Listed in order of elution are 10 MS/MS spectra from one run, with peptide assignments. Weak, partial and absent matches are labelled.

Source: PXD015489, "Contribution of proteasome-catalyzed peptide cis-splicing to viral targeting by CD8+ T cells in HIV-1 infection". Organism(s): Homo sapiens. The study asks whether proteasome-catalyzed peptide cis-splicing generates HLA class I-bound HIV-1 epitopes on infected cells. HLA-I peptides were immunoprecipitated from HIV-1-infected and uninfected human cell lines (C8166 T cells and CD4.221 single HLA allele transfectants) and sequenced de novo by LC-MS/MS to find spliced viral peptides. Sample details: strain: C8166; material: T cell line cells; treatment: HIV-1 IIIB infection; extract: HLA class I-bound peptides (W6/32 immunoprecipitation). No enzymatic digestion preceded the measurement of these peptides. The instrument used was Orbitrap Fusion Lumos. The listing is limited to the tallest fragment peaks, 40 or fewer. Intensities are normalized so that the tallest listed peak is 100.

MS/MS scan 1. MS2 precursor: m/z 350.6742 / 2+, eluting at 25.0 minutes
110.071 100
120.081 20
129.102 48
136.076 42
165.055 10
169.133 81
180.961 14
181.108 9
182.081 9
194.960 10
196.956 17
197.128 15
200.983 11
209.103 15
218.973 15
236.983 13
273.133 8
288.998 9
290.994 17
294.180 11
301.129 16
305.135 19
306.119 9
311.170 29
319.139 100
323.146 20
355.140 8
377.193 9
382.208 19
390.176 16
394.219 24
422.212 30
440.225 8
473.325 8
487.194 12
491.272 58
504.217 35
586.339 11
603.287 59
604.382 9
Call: no reliable match

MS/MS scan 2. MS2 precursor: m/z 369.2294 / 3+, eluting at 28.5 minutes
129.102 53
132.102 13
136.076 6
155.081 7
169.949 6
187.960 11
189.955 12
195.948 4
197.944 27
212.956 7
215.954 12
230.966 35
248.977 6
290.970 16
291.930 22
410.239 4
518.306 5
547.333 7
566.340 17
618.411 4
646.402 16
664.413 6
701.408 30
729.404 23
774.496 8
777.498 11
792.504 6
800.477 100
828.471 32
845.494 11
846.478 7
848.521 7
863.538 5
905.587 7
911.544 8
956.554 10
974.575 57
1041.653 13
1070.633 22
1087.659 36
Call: EAKVRYVKL (90%)
Precursor error: +0.8 ppm
Share of listed intensity explained: 29%
Protein match: Talin-1 (TLN1, Q9Y490)
Protein positions: 293-301
Ion assignments: y1 = 132.102; immonium Y = 136.076; b4-H2O = 410.239; int VRYV = 518.306; int KVRY = 547.333; b5-H2O = 566.340; b6-H2O = 729.404; y6 = 777.498; b7-H2O = 828.471; b7 = 846.478; y7 = 905.587; b8-H2O = 956.554; b8 = 974.575

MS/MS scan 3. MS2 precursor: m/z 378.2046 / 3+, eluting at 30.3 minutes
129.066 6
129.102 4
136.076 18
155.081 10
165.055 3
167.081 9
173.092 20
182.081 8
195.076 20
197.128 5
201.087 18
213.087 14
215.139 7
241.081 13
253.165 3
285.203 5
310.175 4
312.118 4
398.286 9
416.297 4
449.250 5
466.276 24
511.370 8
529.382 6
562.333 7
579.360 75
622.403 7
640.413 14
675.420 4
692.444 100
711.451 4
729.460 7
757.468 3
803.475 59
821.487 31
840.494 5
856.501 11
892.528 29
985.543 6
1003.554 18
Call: EECLEKIRL (45%)
Ion assignments: b2-H2O = 241.081; y4-H2O = 511.370; y4 = 529.382; y5-H2O = 640.413; y7-H2O = 856.501; y8-H2O = 985.543; y8 = 1003.554

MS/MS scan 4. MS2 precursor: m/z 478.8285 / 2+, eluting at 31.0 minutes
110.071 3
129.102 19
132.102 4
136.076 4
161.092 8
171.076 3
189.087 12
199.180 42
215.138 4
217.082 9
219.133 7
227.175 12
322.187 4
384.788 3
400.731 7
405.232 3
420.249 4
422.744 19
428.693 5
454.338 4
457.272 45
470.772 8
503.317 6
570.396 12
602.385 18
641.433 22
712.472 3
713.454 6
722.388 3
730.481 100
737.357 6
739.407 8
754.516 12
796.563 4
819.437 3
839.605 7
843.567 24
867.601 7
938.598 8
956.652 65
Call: IIKVKTIAA (98%)
Precursor error: -0.6 ppm
Share of listed intensity explained: 57%
Protein match: Protein MON2 homolog (MON2, Q7Z3U7)
Protein positions: 43-51
Ion assignments: y2 = 161.092; a2 = 199.180; int TI = 215.138; b2 = 227.175; b4 = 454.338; y5 = 503.317; y6 = 602.385; y7-H2O = 712.472; y7-NH3 = 713.454; y7 = 730.481; b7 = 796.563; a8 = 839.605; y8 = 843.567; b8 = 867.601; precursor = 956.652

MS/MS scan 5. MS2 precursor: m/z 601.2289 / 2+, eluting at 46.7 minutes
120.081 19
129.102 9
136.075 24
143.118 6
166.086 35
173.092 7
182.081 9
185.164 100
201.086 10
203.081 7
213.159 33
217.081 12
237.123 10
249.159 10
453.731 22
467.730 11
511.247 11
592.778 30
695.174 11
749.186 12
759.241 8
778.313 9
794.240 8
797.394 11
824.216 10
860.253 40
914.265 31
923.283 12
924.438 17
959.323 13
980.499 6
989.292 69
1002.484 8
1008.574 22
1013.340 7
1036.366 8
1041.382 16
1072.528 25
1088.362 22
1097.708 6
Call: unassigned

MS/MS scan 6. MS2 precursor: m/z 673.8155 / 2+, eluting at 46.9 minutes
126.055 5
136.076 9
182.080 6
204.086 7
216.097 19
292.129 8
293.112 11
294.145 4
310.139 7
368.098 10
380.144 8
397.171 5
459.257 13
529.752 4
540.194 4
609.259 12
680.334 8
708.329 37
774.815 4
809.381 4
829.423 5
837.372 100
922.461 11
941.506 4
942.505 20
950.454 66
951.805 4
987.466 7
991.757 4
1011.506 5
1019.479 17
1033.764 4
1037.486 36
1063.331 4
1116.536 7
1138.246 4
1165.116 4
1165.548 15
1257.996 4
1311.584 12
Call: RSDSYVELSQY (98%)
Precursor error: +1.1 ppm
Share of listed intensity explained: 73%
Protein match: Nuclear cap-binding protein subunit 2 (NCBP2, P52298)
Protein positions: 10-20
Ion assignments: immonium Y = 136.076; y1 = 182.080; int SQ = 216.097; y2-H2O = 292.129; y2-NH3 = 293.112; y2 = 310.139; y3-NH3 = 380.144; y3 = 397.171; b5 = 609.259; a6 = 680.334; b6 = 708.329; a7 = 809.381; b7 = 837.372; a8 = 922.461; b8 = 950.454; b9-H2O = 1019.479; b9 = 1037.486; b10 = 1165.548

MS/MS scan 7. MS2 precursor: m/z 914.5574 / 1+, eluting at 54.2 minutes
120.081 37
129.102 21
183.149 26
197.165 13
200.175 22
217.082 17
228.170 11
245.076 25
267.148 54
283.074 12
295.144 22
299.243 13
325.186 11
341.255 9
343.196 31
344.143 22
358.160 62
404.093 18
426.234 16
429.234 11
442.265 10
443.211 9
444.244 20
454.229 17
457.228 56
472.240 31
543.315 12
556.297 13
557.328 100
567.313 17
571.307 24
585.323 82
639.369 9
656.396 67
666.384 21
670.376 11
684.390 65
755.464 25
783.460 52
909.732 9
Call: KVDEIVVL (95%)
Precursor error: +1.8 ppm
Share of listed intensity explained: 64%
Protein match: Flotillin-2 (FLOT2, Q14254)
Protein positions: 377-384
Ion assignments: a2 = 200.175; b2 = 228.170; b3 = 343.196; int VDE = 344.143; int DEI = 358.160; a4 = 444.244; b4-H2O = 454.229; int VDEI = 457.228; b4 = 472.240; a5 = 557.328; b5-H2O = 567.313; b5 = 585.323; a6 = 656.396; b6-H2O = 666.384; b6 = 684.390; a7 = 755.464; b7 = 783.460

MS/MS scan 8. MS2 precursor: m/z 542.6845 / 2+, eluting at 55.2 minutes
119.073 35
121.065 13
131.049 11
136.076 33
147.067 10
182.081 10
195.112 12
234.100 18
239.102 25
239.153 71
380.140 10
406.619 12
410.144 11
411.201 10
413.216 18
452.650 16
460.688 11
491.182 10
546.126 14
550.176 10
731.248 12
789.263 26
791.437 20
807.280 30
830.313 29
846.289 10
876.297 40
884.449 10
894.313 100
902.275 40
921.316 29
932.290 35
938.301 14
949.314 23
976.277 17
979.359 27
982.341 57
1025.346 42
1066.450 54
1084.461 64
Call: unassigned

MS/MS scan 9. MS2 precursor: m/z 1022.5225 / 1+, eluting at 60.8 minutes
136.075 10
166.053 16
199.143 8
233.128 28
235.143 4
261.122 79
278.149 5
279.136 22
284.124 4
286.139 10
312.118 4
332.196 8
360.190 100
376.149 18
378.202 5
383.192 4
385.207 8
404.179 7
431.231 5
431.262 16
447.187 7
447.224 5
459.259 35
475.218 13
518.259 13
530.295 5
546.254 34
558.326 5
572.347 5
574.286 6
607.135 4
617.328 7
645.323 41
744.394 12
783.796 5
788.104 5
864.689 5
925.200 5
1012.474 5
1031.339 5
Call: VADPYVVIM(ox) (95%)
Precursor error: -0.2 ppm
Share of listed intensity explained: 60%
Protein match: Cleavage and polyadenylation specificity factor subunit 1 (CPSF1, Q10570)
Protein positions: 651-659
Ion assignments: immonium Y = 136.075; y1 = 166.053; y2 = 279.136; int ADP = 284.124; b3 = 286.139; int PYV = 360.190; int DPY = 376.149; y3 = 378.202; b4 = 383.192; int ADPY = 447.187; y4-H2O = 459.259; int DPYV = 475.218; a5 = 518.259; b5 = 546.254; a6 = 617.328; b6 = 645.323; b7 = 744.394

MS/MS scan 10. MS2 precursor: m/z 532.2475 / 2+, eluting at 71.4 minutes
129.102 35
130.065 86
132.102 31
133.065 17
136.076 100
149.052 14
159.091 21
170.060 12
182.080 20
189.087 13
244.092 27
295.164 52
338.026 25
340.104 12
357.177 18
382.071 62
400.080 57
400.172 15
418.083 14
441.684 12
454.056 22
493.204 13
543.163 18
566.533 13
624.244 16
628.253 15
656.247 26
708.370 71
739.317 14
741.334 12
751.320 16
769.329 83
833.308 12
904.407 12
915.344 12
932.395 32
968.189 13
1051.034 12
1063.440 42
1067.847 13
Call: no peptide assigned